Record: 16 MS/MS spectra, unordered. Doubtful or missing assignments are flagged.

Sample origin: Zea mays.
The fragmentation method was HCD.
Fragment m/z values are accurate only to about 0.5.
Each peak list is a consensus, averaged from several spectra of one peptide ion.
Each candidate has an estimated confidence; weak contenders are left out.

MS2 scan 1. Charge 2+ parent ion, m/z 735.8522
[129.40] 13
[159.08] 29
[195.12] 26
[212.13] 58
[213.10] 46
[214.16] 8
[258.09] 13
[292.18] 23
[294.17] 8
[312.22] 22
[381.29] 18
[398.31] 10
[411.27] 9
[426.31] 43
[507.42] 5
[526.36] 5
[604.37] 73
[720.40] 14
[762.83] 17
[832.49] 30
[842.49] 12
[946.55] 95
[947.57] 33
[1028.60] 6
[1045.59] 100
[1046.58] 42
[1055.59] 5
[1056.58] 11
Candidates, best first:
1) NPDVVNIDGWADR (confidence 0.90)
Modifications: none; Intensity explained: 71%
Peak annotations: 159.08: W immonium, 195.12: b2-NH3, 212.13: b2, 398.31: a4, 426.31: b4, 507.42: b5-H2O, 604.37: y5, 832.49: y7, 946.55: y8, 947.57: y8 13C, 1028.60: y9-NH3, 1045.59: y9, 1046.58: y9 13C

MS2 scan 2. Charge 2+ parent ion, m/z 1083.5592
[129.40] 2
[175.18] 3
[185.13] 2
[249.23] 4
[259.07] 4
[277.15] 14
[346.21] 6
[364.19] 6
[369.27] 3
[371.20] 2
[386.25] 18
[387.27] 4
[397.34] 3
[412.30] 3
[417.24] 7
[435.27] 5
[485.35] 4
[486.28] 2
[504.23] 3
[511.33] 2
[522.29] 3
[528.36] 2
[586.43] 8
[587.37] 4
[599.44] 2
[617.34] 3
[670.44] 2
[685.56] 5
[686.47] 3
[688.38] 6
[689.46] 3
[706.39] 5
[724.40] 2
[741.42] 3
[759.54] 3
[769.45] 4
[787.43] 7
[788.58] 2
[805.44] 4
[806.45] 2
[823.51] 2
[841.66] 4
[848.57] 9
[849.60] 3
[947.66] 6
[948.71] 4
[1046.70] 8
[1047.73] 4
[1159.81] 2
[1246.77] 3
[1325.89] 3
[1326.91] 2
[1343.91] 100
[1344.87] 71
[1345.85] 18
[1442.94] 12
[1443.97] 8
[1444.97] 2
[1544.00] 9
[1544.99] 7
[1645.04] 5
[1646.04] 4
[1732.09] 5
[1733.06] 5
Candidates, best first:
1) M(ox)ESASTTVPSIVVYVTVPNR (confidence 0.99)
Modifications: oxidation on M1; Intensity explained: 80%
Peak annotations: 175.18: y1, 249.23: a2, 277.15: b2, 346.21: b3-H2O, 364.19: b3, 369.27: y3-NH3, 386.25: y3, 387.27: y3 13C, 417.24: b4-H2O, 435.27: b4, 485.35: y4, 504.23: b5-H2O, 522.29: b5, 586.43: y5, 685.56: y6, 686.47: y6 13C, 706.39: b7-H2O, 724.40: b7, 805.44: b8-H2O, 823.51: b8, 848.57: y7, 849.60: y7 13C, 947.66: y8, 948.71: y8 13C, 1046.70: y9, 1047.73: y9 13C, 1159.81: y10, 1246.77: y11, 1325.89: y12-H2O, 1343.91: y12, 1344.87: y12 13C, 1442.94: y13, 1443.97: y13 13C, 1544.00: y14, 1544.99: y14 13C, 1645.04: y15, 1646.04: y15 13C, 1732.09: y16, 1733.06: y16 13C

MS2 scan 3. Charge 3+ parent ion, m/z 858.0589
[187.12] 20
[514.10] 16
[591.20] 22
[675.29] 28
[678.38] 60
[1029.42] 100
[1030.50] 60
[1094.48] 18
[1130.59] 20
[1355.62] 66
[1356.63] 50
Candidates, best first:
1) M(ox)ADADATPAAGGATPGATPSGAWDATPK (confidence 0.60)
Peak annotations: 514.10: y5-NH3, 591.20: b6, 675.29: b7-NH3, 678.38: y14^2+, 1029.42: y10, 1030.50: y10 13C, 1130.59: y11, 1355.62: y14, 1356.63: y14 13C

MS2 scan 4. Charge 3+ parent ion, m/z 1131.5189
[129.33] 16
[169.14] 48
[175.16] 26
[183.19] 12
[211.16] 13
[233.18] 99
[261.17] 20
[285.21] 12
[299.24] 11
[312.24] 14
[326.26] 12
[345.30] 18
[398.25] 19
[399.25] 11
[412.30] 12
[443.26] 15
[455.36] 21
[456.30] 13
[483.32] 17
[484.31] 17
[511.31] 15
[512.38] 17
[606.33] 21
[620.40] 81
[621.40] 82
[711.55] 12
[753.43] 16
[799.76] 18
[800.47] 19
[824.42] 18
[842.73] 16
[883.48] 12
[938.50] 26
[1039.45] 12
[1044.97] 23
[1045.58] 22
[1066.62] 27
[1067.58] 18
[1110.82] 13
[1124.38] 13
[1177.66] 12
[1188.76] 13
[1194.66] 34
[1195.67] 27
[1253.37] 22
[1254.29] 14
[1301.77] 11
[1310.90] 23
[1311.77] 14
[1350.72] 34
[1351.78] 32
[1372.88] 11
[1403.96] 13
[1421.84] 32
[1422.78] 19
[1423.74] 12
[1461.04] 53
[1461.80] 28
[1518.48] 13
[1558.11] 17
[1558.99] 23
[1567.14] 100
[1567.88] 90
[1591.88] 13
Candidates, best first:
1) M(ox)LPDGGADDEERWLAEGIAGVQQNAFYMHR (confidence 0.99)
Modifications: oxidation on M1; Intensity explained: 53%
Peak annotations: 175.16: y1, 233.18: a2, 261.17: b2, 312.24: y2, 443.26: y3, 455.36: b4-H2O, 512.38: b5-H2O, 606.33: y4, 711.55: y12^2+, 753.43: y5, 824.42: y6, 938.50: y7, 1044.97: y28^3+, 1066.62: y8, 1067.58: y8 13C, 1124.38: y19^2+, 1177.66: y9-NH3, 1188.76: y20^2+, 1194.66: y9, 1195.67: y9 13C, 1253.37: y21^2+, 1301.77: y22-H2O^2+, 1310.90: y22^2+, 1350.72: y11, 1351.78: y11 13C, 1403.96: y24^2+, 1421.84: y12, 1422.78: y12 13C, 1461.04: y26^2+, 1518.48: y27^2+, 1567.14: y28^2+, 1591.88: y14

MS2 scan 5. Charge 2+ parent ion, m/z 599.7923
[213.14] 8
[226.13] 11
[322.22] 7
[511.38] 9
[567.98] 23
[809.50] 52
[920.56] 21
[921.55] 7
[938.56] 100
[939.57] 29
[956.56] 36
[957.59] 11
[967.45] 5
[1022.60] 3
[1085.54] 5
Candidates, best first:
1) LM(ox)ETEGSLFR (confidence 0.90)
Modifications: oxidation on M2; Intensity explained: 65%
Peak annotations: 322.22: y2, 809.50: y7, 920.56: y8-H2O, 938.56: y8, 939.57: y8 13C, 1085.54: y9

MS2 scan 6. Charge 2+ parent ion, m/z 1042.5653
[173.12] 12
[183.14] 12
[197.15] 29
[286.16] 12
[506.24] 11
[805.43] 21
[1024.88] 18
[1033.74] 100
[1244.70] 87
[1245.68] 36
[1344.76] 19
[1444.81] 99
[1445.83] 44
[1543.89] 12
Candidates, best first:
1) QLAGNGVTVVLTAVDEELGAK (confidence 0.60)
Peak annotations: 1033.74: prec-H2O^2+, 1244.70: y12, 1245.68: y12 13C, 1444.81: y14, 1445.83: y14 13C, 1543.89: y15

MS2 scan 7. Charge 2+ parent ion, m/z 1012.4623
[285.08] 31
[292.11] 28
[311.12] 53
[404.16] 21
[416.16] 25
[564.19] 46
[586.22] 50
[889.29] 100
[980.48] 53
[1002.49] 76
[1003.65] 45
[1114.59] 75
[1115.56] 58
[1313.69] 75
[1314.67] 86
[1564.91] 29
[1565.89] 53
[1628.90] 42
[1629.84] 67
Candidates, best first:
1) M(ox)SC(cam)PAM(ox)AQLLSN(deam)TLYYK (confidence 0.90)
Modifications: oxidation on M1, carbamidomethylation on C3, oxidation on M6 and deamidation on N12; Intensity explained: 46%
Peak annotations: 292.11: y2-H2O, 586.22: y4, 889.29: y7, 1002.49: y8, 1115.56: y9, 1314.67: y11, 1629.84: y14

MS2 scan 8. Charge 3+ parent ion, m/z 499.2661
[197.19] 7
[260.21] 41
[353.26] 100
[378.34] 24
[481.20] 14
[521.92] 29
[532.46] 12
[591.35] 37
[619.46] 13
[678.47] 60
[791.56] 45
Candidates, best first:
1) MHANHNLITGFLK (confidence 0.90)
Modifications: none; Intensity explained: 82%
Peak annotations: 260.21: y2, 353.26: b6^2+, 521.92: y9^2+, 591.35: b5, 678.47: y6, 791.56: y7

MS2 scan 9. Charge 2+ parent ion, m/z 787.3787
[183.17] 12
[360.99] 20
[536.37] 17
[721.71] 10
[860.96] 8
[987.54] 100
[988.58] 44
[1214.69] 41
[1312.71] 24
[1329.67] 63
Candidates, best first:
1) MIDINGYAC(cam)FLTR (confidence 0.90)
Modifications: carbamidomethylation on C9; Intensity explained: 88%
Peak annotations: 536.37: y4, 721.71: y12^2+, 987.54: y8, 988.58: y8 13C, 1214.69: y10, 1312.71: y11-NH3, 1329.67: y11

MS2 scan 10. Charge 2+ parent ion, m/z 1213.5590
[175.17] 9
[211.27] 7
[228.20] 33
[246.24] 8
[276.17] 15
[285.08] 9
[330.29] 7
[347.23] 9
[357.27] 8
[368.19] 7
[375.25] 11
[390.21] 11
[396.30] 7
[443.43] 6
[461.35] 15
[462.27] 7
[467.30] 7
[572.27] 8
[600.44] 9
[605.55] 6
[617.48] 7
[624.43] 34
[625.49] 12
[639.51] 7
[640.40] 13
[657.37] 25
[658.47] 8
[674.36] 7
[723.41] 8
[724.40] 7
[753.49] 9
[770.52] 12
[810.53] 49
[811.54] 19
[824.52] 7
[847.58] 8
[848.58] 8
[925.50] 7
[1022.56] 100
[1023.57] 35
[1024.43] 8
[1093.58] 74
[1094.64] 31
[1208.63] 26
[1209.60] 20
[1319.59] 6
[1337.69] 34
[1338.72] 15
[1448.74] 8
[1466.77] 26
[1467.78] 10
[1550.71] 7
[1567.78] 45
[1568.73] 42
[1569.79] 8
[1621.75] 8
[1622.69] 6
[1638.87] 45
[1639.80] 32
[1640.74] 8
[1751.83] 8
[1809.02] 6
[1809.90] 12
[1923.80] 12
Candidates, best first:
1) LNFQN(deam)GLATEEDAPDSVYNTAR (confidence 0.95)
Modifications: deamidation on N5; Intensity explained: 82%
Peak annotations: 175.17: y1, 211.27: b2-NH3, 228.20: b2, 246.24: y2, 330.29: y3-NH3, 347.23: y3 or a3, 357.27: b3-H2O, 375.25: b3, 443.43: y4-H2O, 461.35: y4, 600.44: b5-H2O, 624.43: y5, 625.49: y5 13C, 657.37: b6-H2O, 723.41: y6, 770.52: b7-H2O, 810.53: y7, 811.54: y7 13C, 925.50: y8, 1022.56: y9, 1023.57: y9 13C, 1093.58: y10, 1094.64: y10 13C, 1208.63: y11, 1209.60: y11 13C, 1319.59: y12-H2O, 1337.69: y12, 1338.72: y12 13C, 1448.74: y13-H2O, 1466.77: y13, 1467.78: y13 13C, 1550.71: y14-NH3, 1567.78: y14, 1568.73: y14 13C, 1621.75: y15-NH3, 1622.69: y15-NH3 13C, 1638.87: y15, 1639.80: y15 13C, 1751.83: y16, 1809.02: y17, 1923.80: y18

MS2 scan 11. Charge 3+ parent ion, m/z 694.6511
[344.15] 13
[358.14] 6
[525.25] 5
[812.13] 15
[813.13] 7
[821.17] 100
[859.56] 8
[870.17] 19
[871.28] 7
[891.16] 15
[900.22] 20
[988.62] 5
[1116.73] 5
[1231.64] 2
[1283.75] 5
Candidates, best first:
1) NAGTPAGDS(ph)DKEKQEVEVK (confidence 0.80)
2) NAGT(ph)PAGDSDKEKQEVEVK (confidence 0.10)
Peak annotations, assuming the first: 344.15: b4, 358.14: y3-NH3, 821.17: y15-H3PO4^2+ or y14^2+, 859.56: y7, 870.17: y15^2+ or b17-H3PO4^2+, 900.22: y17-H3PO4^2+, 988.62: y8, 1116.73: y9, 1231.64: y10

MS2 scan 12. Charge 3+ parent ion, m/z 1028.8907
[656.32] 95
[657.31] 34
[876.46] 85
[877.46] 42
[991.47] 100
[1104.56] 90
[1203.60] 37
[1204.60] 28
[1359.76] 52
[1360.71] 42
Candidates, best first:
1) LTEAAGLLPAATGGASSSAVVGVLDTGLYPIGR (confidence 0.60)
Peak annotations: 656.32: b7, 657.31: b7 13C, 876.46: y8, 877.46: y8 13C, 991.47: y9, 1104.56: y10, 1203.60: y11, 1204.60: y11 13C, 1359.76: y13, 1360.71: y13 13C

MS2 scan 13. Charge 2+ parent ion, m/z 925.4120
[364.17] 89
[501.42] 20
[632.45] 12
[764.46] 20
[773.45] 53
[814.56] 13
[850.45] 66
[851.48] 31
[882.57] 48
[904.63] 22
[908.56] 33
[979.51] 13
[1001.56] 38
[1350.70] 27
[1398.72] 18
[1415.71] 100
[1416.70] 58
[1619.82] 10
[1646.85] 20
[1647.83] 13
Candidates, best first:
1) LRDDC(cam)IVQNGEDAC(cam)GK (confidence 0.90)
Modifications: carbamidomethylation on C5 and carbamidomethylation on C14; Intensity explained: 69%
Peak annotations: 364.17: y3, 632.45: a5, 773.45: b6, 850.45: y8, 851.48: y8 13C, 1350.70: y12, 1398.72: b12-NH3, 1415.71: b12, 1416.70: b12 13C, 1646.85: b14, 1647.83: b14 13C

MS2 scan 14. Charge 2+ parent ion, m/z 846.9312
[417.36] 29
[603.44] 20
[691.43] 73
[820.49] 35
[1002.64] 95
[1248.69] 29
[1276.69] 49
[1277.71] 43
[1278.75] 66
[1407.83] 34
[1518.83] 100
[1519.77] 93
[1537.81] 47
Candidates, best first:
1) REEFEQISASVLER (confidence 0.90)
Modifications: none; Intensity explained: 89%
Peak annotations: 417.36: y3, 603.44: y5, 691.43: b5, 1002.64: y9, 1248.69: a11, 1276.69: b11, 1277.71: b11 13C, 1278.75: y11, 1407.83: y12, 1518.83: b13, 1519.77: b13 13C

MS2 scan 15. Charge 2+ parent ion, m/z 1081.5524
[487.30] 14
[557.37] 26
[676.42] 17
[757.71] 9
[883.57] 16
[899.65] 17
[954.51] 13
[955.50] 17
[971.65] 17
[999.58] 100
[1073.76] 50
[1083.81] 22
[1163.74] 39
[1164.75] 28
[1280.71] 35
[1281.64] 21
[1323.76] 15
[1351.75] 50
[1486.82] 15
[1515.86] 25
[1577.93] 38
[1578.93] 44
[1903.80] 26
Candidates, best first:
1) RDDVVPSETPLAAYTTGELK (confidence 0.90)
Modifications: none; Intensity explained: 68%
Peak annotations: 557.37: a5, 676.42: b13^2+, 971.65: a9, 999.58: b9, 1163.74: y11, 1164.75: y11 13C, 1280.71: b12, 1281.64: b12 13C, 1323.76: a13, 1351.75: b13, 1486.82: a14, 1577.93: y15, 1578.93: y15 13C

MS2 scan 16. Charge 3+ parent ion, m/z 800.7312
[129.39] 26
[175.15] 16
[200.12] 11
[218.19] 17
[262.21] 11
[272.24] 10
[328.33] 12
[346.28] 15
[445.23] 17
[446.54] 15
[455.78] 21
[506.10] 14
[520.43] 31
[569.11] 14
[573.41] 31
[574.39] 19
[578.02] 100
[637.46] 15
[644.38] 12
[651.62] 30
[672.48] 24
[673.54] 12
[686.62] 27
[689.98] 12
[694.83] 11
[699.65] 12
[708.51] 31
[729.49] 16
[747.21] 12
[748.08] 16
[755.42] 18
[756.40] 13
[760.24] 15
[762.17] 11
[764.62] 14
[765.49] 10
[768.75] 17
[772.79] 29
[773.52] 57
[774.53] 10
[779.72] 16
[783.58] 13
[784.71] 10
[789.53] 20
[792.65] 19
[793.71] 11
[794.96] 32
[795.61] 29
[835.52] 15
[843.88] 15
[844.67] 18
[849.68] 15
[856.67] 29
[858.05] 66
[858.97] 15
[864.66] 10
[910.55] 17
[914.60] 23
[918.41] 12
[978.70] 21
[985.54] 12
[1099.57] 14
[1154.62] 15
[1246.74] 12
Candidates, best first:
1) RDATEVTHEDFNEGIIQVQAK (confidence 0.99)
Modifications: none; Intensity explained: 55%
Peak annotations: 218.19: y2, 272.24: b2, 328.33: y3-H2O, 346.28: y3, 455.78: b8^2+, 520.43: b9^2+, 569.11: b10-H2O^2+, 573.41: y5 or b5, 578.02: b10^2+, 651.62: b11^2+, 672.48: b6, 673.54: b6 13C, 686.62: y6, 699.65: b12-H2O^2+, 708.51: b12^2+, 773.52: b7, 774.53: b7 13C, 792.65: b14-H2O^2+, 794.96: prec-H2O^3+, 856.67: y8, 858.05: b15^2+, 910.55: b8, 914.60: y16^2+ or b16^2+, 978.70: b17^2+, 985.54: y9, 1154.62: b10, 1246.74: y11